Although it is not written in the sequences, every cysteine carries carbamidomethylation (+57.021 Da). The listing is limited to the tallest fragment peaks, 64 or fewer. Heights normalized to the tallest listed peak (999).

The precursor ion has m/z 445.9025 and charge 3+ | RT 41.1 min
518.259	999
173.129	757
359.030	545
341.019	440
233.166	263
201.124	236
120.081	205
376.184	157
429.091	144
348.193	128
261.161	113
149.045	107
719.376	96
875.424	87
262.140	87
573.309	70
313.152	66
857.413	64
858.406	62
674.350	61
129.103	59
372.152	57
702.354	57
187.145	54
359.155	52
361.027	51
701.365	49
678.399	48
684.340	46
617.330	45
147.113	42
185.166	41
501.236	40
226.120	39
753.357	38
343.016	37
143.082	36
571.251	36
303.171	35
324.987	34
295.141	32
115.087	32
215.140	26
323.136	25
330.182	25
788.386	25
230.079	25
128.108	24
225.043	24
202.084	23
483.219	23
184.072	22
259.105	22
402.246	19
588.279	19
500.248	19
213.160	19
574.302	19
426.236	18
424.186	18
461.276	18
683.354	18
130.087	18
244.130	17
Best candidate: SLFLSNGVAANDK (confidence 99%)
Elemental formula: C58H94N16O20 | Theoretical neutral mass: 1334.6830 Da | Mass error: +2.0 ppm | Bond coverage: 10 of 12 | Protein: Dual specificity protein phosphatase 21 (DUSP21, Q9H596) | Protein positions: 28-40 | Species: Homo sapiens | Precursor neutral mass: 1334.686 Da | Order not fixed by the main ion series: S1-L2
Ion assignments:
518.259	999 y5
173.129	757 a2
359.030	545 ?
341.019	440 ?
233.166	263 int. LF-CO
201.124	236 b2
120.081	205 imm F
376.184	157 y3
429.091	144 ?
348.193	128 b3
261.161	113 int. LF
149.045	107 ?
719.376	96 b7
875.424	87 y9
262.140	87 y2
573.309	70 ?
313.152	66 ?
857.413	64 y9-H2O
858.406	62 y9-NH3
674.350	61 y7
129.103	59 y1-H2O
372.152	57 int. AAND
702.354	57 b7-NH3
187.145	54 ?
359.155	52 y3-NH3
361.027	51 ?
701.365	49 b7-H2O
678.399	48 ?
684.340	46 ?
617.330	45 y6
147.113	42 y1
185.166	41 ?
501.236	40 y5-NH3
226.120	39 ?
753.357	38 ?
343.016	37 ?
143.082	36 int. AA
571.251	36 ?
303.171	35 ?
324.987	34 ?
295.141	32 ?
115.087	32 int. AA-CO
215.140	26 ?
323.136	25 ?
330.182	25 b3-H2O
788.386	25 y8
230.079	25 int. ND
128.108	24 ?
225.043	24 ?
202.084	23 int. SN
483.219	23 ?
184.072	22 int. SN-H2O
259.105	22 int. SNG
402.246	19 ?
588.279	19 ?
500.248	19 y5-H2O
213.160	19 ?
574.302	19 ?
426.236	18 ?
424.186	18 ?
461.276	18 b4
683.354	18 ?
130.087	18 y1-NH3
244.130	17 y2-H2O

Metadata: The sample material stems from Homo sapiens. Digestion: trypsin. Frag. method: HCD.